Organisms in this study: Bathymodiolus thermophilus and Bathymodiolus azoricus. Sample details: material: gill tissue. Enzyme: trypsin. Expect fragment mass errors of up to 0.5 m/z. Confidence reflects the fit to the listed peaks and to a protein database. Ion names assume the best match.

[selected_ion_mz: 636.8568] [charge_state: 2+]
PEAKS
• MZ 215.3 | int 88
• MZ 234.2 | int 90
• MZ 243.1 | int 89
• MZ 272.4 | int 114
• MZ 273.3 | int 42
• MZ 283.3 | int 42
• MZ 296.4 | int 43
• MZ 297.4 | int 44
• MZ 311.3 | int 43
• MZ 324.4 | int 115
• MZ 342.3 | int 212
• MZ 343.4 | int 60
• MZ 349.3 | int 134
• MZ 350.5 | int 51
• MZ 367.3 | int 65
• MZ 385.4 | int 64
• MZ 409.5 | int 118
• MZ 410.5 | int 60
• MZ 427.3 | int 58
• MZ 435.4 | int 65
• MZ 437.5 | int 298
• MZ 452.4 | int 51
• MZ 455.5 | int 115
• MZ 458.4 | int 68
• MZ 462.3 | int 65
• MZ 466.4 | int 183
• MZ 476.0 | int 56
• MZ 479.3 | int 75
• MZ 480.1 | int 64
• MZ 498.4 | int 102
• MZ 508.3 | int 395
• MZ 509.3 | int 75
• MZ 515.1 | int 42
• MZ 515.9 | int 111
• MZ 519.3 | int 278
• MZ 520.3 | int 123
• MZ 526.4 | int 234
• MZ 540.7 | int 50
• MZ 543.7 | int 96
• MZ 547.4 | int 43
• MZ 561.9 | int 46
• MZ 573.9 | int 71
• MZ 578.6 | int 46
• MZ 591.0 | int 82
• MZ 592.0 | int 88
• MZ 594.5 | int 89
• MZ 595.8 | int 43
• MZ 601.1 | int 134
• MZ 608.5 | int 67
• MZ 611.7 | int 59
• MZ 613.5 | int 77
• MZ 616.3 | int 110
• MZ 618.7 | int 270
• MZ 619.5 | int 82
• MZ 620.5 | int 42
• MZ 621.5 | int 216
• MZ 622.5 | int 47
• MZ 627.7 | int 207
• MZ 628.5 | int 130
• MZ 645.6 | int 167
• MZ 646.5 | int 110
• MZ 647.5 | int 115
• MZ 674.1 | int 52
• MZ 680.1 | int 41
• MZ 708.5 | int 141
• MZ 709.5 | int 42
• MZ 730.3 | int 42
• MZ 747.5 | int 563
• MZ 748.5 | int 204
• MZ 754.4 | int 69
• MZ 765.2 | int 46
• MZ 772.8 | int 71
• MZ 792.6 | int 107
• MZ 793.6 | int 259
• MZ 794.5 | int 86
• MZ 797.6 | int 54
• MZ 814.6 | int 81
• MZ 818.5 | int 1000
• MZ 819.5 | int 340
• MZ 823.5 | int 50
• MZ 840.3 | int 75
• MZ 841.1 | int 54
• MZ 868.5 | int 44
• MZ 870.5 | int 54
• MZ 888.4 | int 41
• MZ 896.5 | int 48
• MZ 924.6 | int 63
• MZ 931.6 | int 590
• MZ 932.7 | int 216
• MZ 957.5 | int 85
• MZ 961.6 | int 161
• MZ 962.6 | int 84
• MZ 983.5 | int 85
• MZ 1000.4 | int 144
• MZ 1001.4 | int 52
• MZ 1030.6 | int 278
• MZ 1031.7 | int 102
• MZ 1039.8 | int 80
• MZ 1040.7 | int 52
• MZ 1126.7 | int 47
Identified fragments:
ion	m/z
y2	234.2
y3	349.3
y4	462.3
y5	519.3
y7	747.5
y8	818.5
y9	931.6
y9++	466.4
y10	1030.6
y10++	515.9
b2	243.1
b3	342.3
b4	455.5
b5	526.4
b9	924.6
b10	1039.8
y6-H2O	616.3
b5-H2O	508.3
b6-H2O	621.5
b8-H2O	793.6
a2	215.3
a4	427.3
a5	498.4
b5-H2O M+1	509.3
y5 M+1	520.3
b6-H2O M+1	622.5
y7 M+1	748.5
b8-H2O M+1	794.5
y8 M+1	819.5
y9 M+1	932.7
y10 M+1	1031.7
b10 M+1	1040.7
First choice: ELVIALDGLDSK
Confidence: 99%
Other contenders: -
Elemental formula: C56H97N13O20; Calculated mass: 1271.6973 Da; Bond coverage: 8 of 11; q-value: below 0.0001